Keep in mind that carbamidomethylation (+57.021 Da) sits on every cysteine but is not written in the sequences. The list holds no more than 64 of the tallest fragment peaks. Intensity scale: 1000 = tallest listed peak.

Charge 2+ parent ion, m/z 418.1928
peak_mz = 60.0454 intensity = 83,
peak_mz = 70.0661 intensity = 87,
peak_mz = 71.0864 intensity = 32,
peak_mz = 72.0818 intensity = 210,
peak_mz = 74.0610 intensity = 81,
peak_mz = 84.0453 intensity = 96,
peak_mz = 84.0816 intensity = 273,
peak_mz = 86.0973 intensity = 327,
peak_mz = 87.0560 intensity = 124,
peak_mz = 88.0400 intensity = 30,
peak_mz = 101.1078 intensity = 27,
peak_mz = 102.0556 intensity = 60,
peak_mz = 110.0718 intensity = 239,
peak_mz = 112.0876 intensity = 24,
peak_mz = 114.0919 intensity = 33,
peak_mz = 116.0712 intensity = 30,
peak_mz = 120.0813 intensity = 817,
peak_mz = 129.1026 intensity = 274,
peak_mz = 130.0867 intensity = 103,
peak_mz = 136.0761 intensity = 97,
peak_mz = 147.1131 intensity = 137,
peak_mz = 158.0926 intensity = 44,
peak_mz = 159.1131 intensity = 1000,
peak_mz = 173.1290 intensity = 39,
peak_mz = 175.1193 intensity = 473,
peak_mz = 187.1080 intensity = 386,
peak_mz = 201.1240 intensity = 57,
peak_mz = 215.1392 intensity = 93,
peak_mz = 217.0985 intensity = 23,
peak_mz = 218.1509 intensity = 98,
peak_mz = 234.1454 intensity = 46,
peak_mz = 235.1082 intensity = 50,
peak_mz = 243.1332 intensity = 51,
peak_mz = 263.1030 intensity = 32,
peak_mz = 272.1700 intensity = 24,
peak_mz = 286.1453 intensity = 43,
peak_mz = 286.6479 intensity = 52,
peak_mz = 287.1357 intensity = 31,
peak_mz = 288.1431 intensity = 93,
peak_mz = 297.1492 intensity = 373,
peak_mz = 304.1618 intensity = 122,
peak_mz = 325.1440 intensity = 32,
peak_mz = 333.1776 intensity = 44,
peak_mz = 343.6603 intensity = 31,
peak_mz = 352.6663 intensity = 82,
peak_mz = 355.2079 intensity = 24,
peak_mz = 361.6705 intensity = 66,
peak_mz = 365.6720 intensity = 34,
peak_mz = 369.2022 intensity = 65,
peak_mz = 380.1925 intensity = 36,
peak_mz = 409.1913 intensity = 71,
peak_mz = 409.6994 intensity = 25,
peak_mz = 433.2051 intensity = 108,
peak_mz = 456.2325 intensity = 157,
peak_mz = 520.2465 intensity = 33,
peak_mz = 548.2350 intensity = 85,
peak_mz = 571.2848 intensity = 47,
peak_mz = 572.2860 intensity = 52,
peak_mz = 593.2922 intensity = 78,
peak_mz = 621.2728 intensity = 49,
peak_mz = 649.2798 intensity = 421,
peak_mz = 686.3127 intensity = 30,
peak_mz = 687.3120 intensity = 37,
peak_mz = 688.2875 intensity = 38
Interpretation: SVTDEER 0.99
Modified residues: none
Error: -1.1 ppm
Intensity explained: 43%
Bond coverage: 5 of 6
Protein's organism: Saccharomyces cerevisiae
Order taken from the database: S1-V2
Assignments:
peak_mz = 60.0454 intensity = 83 ann = a1,
peak_mz = 70.0661 intensity = 87 ann = ?,
peak_mz = 71.0864 intensity = 32 ann = ?,
peak_mz = 72.0818 intensity = 210 ann = imm V,
peak_mz = 74.0610 intensity = 81 ann = imm T,
peak_mz = 84.0453 intensity = 96 ann = imm E-H2O,
peak_mz = 84.0816 intensity = 273 ann = ?,
peak_mz = 86.0973 intensity = 327 ann = ?,
peak_mz = 87.0560 intensity = 124 ann = ?,
peak_mz = 88.0400 intensity = 30 ann = imm D,
peak_mz = 101.1078 intensity = 27 ann = ?,
peak_mz = 102.0556 intensity = 60 ann = imm E,
peak_mz = 110.0718 intensity = 239 ann = ?,
peak_mz = 112.0876 intensity = 24 ann = imm R-NH3,
peak_mz = 114.0919 intensity = 33 ann = ?,
peak_mz = 116.0712 intensity = 30 ann = ?,
peak_mz = 120.0813 intensity = 817 ann = ?,
peak_mz = 129.1026 intensity = 274 ann = ?,
peak_mz = 130.0867 intensity = 103 ann = ?,
peak_mz = 136.0761 intensity = 97 ann = ?,
peak_mz = 147.1131 intensity = 137 ann = ?,
peak_mz = 158.0926 intensity = 44 ann = y1-NH3,
peak_mz = 159.1131 intensity = 1000 ann = a2,
peak_mz = 173.1290 intensity = 39 ann = ?,
peak_mz = 175.1193 intensity = 473 ann = y1,
peak_mz = 187.1080 intensity = 386 ann = b2,
peak_mz = 201.1240 intensity = 57 ann = ?,
peak_mz = 215.1392 intensity = 93 ann = ?,
peak_mz = 217.0985 intensity = 23 ann = ?,
peak_mz = 218.1509 intensity = 98 ann = ?,
peak_mz = 234.1454 intensity = 46 ann = ?,
peak_mz = 235.1082 intensity = 50 ann = ?,
peak_mz = 243.1332 intensity = 51 ann = ?,
peak_mz = 263.1030 intensity = 32 ann = ?,
peak_mz = 272.1700 intensity = 24 ann = ?,
peak_mz = 286.1453 intensity = 43 ann = ?,
peak_mz = 286.6479 intensity = 52 ann = ?,
peak_mz = 287.1357 intensity = 31 ann = y2-NH3,
peak_mz = 288.1431 intensity = 93 ann = ?,
peak_mz = 297.1492 intensity = 373 ann = ?,
peak_mz = 304.1618 intensity = 122 ann = y2,
peak_mz = 325.1440 intensity = 32 ann = y5(2+),
peak_mz = 333.1776 intensity = 44 ann = ?,
peak_mz = 343.6603 intensity = 31 ann = ?,
peak_mz = 352.6663 intensity = 82 ann = ?,
peak_mz = 355.2079 intensity = 24 ann = ?,
peak_mz = 361.6705 intensity = 66 ann = ?,
peak_mz = 365.6720 intensity = 34 ann = y6-H2O(2+),
peak_mz = 369.2022 intensity = 65 ann = ?,
peak_mz = 380.1925 intensity = 36 ann = ?,
peak_mz = 409.1913 intensity = 71 ann = p-H2O(2+),
peak_mz = 409.6994 intensity = 25 ann = ?,
peak_mz = 433.2051 intensity = 108 ann = y3,
peak_mz = 456.2325 intensity = 157 ann = ?,
peak_mz = 520.2465 intensity = 33 ann = ?,
peak_mz = 548.2350 intensity = 85 ann = y4,
peak_mz = 571.2848 intensity = 47 ann = ?,
peak_mz = 572.2860 intensity = 52 ann = ?,
peak_mz = 593.2922 intensity = 78 ann = ?,
peak_mz = 621.2728 intensity = 49 ann = ?,
peak_mz = 649.2798 intensity = 421 ann = y5,
peak_mz = 686.3127 intensity = 30 ann = ?,
peak_mz = 687.3120 intensity = 37 ann = ?,
peak_mz = 688.2875 intensity = 38 ann = ?

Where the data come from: Sample species: Saccharomyces cerevisiae. The study asks how nucleocytoplasmic shuttling of the yeast mRNA decay factor Xrn1, imported by the karyopherin Kap120 through two nuclear localization sequences, controls mRNA synthesis and decay. Proteomics runs profile the interactome of FLAG-tagged Xrn1 purified from yeast. Recorded for this sample: treatment: anti-FLAG pull-down (bait Xrn1-FLAG); extract: SDS-PAGE in-gel tryptic digest. Proteolysis was carried out with trypsin. Instrument and fragmentation method: Q Exactive, HCD.